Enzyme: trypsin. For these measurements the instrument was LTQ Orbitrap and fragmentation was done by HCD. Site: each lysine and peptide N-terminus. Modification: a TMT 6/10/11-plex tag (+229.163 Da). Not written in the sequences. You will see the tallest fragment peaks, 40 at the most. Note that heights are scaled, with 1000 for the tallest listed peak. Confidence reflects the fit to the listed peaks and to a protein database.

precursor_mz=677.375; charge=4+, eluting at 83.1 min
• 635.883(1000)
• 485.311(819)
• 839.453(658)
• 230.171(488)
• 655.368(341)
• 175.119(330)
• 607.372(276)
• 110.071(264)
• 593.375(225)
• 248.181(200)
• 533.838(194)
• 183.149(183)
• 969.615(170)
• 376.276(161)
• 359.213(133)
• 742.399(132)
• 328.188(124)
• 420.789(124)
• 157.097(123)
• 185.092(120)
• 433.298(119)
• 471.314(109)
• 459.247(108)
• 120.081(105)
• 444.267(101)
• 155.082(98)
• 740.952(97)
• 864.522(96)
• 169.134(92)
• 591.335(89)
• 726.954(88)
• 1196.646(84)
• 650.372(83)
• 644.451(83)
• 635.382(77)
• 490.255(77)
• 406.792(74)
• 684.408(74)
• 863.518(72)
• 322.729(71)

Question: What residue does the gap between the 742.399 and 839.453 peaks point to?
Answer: Measured gap 97.054 versus residue mass 97.053: a match to proline (P).

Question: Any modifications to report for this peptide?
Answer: No, none.

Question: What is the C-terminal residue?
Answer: Arginine (R).

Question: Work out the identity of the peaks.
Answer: 110.071 H immonium, 120.081 F immonium, 155.082 int(GP), 157.097 int(PS-CO), 175.119 y(1), 185.092 int(PS), 230.171 intact tag, 322.729 b(2)^2, 328.188 y(5)^2, 420.789 b(4)^2, 459.247 y(3), 485.311 b(5)^2, 533.838 b(6)^2, 607.372 b(7)^2, 635.883 b(8)^2, 644.451 b(2), 655.368 y(5), 684.408 b(9)^2, 740.952 b(10)^2, 742.399 y(6), 839.453 y(7), 969.615 b(5)

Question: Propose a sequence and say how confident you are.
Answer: GKPVEPFGPIGSQDPSPVFHR (confidence 0.99)

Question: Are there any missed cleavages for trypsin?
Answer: No missed sites.

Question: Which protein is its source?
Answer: tRNA (carboxymethyluridine(34)-5-O)-methyltransferase ALKBH8 (ALKBH8, Q96BT7), residues 605 to 625.

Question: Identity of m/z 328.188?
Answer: m/z 328.188 is y(5)^2: the last 5 residues (PVFHR), charge 2+.